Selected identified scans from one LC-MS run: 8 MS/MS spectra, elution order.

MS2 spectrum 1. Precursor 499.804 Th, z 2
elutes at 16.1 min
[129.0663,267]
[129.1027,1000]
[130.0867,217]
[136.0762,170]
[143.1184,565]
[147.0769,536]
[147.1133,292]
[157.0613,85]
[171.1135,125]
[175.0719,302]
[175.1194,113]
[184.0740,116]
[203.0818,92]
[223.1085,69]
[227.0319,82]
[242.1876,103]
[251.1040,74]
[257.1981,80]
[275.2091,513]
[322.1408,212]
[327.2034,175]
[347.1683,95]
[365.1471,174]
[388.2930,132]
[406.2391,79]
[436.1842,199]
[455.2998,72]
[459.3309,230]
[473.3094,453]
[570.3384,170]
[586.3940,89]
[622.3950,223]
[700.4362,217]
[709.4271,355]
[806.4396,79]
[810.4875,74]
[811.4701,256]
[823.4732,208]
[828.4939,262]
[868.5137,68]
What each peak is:
y1 +K 147.11
y2 +K 275.21
y4 +PT 473.31
y5 +L 586.39
y6 +N 700.44
y7 +Q 828.49
b2 +AV 171.11
y1-18 129.10
y1-17 130.09
y2-18 257.20
y4-18 455.30
y7-18 810.49
y7-17 811.47
y7-17^2+ 406.24
a2 143.12
internal PTK 327.20
Peptide: AVQNLPTKK (very high, 99%)
Matched intensity: 52%
Organism: Homo sapiens
Precursor neutral mass: 997.593 Da
Stretches of unproven order: A1-V2, P6-T7
Apparently also in the isolation window: SSNSYAIKK/2 at m/z 499.27, with b2 175.07, y3 388.29, y4 459.33, y5 622.40, y6 709.43, y7 823.47

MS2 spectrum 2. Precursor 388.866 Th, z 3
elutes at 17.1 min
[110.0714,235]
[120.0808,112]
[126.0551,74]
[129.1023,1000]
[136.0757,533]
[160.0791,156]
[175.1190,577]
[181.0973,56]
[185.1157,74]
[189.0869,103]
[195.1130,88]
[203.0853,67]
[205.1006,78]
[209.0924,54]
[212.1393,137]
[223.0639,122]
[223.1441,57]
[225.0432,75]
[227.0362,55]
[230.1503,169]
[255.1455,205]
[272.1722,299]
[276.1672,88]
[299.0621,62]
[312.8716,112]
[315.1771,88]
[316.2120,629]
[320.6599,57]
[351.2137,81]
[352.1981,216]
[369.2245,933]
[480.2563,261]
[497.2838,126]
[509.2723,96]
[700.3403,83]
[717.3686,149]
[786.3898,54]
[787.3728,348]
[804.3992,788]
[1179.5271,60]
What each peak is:
y1 +R 175.12
y2 +P 272.17
y3 +P 369.22
y3^2+ 185.12
y4 +Q 497.28
y6 +GY 717.37
y7 +S 804.40
b3^2+ +MTK 181.10
y2-17 255.15
y3-18 351.21
y3-17 352.20
y4-17 480.26
y6-17 700.34
y7-18 786.39
y7-17 787.37
a2 205.10
internal PP 195.11
internal TK-18 212.14
internal TK 230.15
immonium Y 136.08
Peptide: MTKSGYQPPR (very high, 99%)
Matched intensity: 61%
Organism: Homo sapiens
Precursor neutral mass: 1163.576 Da
Stretches of unproven order: M1-K3, G5-Y6

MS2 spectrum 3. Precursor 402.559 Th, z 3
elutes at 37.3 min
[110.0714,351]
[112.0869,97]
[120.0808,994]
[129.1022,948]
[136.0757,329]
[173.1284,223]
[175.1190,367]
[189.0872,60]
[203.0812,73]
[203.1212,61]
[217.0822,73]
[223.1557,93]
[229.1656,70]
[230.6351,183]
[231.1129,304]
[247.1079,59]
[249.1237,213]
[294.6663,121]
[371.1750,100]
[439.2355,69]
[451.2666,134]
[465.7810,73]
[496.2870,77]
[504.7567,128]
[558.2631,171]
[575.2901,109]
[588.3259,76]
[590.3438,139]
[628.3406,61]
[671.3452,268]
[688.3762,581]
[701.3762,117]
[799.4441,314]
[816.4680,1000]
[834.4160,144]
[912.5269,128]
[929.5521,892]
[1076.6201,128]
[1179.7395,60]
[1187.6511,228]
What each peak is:
y1 +R 175.12
y3^2+ +RE 230.64
y4 +D 575.29
y5 +L 688.38
y6 +K 816.47
y7 +L 929.55
y8 +F 1076.62
y4-17 558.26
y5-17 671.35
y6-17 799.44
y7-17 912.53
a2 249.12
immonium R-17 112.09
immonium F 120.08
Peptide: EFLKLDRER (very high, 99%)
Matched intensity: 57%
Organism: Homo sapiens
Precursor neutral mass: 1204.655 Da
Stretches of unproven order: R7-E8

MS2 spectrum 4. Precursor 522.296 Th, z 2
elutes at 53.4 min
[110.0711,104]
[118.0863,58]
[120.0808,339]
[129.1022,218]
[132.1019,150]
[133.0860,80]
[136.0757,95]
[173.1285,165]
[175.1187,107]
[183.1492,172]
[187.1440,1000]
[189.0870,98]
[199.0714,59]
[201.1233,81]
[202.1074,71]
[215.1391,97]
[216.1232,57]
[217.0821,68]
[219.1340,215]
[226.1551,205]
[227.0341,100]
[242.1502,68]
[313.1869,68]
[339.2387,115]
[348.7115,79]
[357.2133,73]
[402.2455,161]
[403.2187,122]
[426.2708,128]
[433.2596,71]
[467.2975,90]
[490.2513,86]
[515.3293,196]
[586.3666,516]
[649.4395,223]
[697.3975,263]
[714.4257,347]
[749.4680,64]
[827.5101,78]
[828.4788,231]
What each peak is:
y1 +R 175.12
y3 +LN 402.25
y4 +I 515.33
y5 +A 586.37
y6 +Q 714.43
y7 +L 827.51
b2 +ES 217.08
y6-17 697.40
b2-18 199.07
a2 189.09
internal LQA 313.19
internal LQAI 426.27
Peptide: ESLQAILNR (very high, 99%)
Matched intensity: 32%
Organism: Homo sapiens
Precursor neutral mass: 1042.577 Da
Stretches of unproven order: E1-S2, L7-N8

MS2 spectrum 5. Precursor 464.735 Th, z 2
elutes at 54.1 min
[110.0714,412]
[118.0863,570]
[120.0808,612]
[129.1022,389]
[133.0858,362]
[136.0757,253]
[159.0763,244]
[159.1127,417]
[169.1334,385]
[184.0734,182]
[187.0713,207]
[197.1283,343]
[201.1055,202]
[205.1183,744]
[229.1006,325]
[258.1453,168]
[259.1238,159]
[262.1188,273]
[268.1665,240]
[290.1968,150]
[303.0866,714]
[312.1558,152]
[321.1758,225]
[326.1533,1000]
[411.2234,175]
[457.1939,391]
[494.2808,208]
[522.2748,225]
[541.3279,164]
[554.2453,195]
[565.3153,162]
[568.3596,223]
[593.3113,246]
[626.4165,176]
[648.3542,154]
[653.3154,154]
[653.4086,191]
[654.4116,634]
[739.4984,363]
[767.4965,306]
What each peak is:
y1 +V 118.09
y2 +S 205.12
b2 +MP 229.10
b3 +P 326.15
b4 +M 457.19
b5 +P 554.25
b6 +V 653.32
y3-18 258.15
a2 201.11
internal PVA 268.17
internal PPMPV 522.27
internal PPMPVA 593.31
Peptide: MPPMPVASV (very high, 99%)
Matched intensity: 35%
Organism: Homo sapiens
Precursor neutral mass: 927.455 Da
Stretches of unproven order: M1-P2

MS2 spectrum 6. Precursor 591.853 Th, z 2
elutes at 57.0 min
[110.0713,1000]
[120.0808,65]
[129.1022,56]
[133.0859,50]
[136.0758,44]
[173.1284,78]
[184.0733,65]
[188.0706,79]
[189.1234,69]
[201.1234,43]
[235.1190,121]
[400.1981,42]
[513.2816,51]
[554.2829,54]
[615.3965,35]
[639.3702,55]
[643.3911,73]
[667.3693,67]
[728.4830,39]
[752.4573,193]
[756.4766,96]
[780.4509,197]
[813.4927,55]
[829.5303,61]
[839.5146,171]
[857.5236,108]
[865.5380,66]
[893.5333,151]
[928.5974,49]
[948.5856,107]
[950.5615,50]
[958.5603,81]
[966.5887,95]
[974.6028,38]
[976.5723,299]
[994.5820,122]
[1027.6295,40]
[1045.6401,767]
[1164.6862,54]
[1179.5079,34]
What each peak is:
y2 +VA 189.12
y8 948.59
y9 +P 1045.64
b2 +HP 235.12
b4 +YR 554.28
b5 +L 667.37
b6 +I 780.45
b7 +L 893.53
b8 +T 994.58
y9-18 1027.63
b8-18 976.57
a5 639.37
a6 752.46
a7 865.54
a8 966.59
internal TV-28 173.13
internal TV 201.12
internal PYRLI 643.39
internal PYRLIL 756.48
immonium H 110.07
immonium Y 136.08
Peptide: HPYRLILTVA (very high, 99%)
Matched intensity: 76%
Organism: Homo sapiens
Precursor neutral mass: 1181.691 Da
Stretches of unproven order: Y3-R4, V9-A10

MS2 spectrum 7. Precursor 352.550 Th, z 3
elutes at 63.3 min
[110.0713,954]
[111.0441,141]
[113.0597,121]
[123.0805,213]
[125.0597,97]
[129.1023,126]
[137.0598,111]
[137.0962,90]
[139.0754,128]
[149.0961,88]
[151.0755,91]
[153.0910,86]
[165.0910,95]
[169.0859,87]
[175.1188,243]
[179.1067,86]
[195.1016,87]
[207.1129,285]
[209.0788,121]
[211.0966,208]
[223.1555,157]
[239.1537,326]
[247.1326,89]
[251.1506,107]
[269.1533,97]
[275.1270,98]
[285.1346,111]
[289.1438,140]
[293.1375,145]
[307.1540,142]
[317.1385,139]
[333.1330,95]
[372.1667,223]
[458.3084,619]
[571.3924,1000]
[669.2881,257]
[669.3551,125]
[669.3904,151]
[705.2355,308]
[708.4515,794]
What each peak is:
y1 +R 175.12
y4 +AVL 458.31
y5 +L 571.39
y6 +H 708.45
internal HL-28 223.16
internal HL 251.15
internal FH 285.13
internal SFH 372.17
immonium H 110.07
Peptide: LSFHLAVLR (very high, 99%)
Matched intensity: 49%
Organism: Homo sapiens
Precursor neutral mass: 1054.628 Da
Stretches of unproven order: L1-F3, A6-L8

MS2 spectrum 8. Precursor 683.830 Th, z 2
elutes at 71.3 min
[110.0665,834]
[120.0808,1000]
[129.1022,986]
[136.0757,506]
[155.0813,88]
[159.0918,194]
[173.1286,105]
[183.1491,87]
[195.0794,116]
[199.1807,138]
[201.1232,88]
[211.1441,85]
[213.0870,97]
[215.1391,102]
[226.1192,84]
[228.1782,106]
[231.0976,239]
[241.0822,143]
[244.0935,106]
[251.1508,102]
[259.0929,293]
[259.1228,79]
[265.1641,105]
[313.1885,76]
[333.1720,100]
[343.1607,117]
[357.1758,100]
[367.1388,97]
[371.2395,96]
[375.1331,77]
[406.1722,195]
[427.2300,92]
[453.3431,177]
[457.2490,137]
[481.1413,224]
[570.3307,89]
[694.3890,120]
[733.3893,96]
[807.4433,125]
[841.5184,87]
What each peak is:
y3 +HSY 406.17
y6 +TII 733.39
b2 +EE 259.09
b2-18 241.08
a2 231.10
immonium F 120.08
immonium Y 136.08
Peptide: EEVFETIIHSY (high, 90%)
Matched intensity: 32%
Organism: Homo sapiens
Precursor neutral mass: 1365.645 Da
Stretches of unproven order: V3-E5, T6-I8, H9-Y11

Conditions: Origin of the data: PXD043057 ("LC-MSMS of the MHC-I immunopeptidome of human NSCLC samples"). Taxon: Homo sapiens. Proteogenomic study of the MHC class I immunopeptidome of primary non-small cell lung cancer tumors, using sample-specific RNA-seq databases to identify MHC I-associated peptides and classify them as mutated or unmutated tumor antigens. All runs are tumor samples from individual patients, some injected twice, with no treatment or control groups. Frozen tumor tissue homogenized in CHAPS lysis buffer; MHC I complexes immunoprecipitated with W6/32 antibody beads, acid-eluted, peptides desalted on C18 stage tips; label-free nanoLC-MS/MS (C18, positive mode) on Q Exactive HF or Orbitrap Exploris 480. Digestion: none; peptides measured without protease treatment.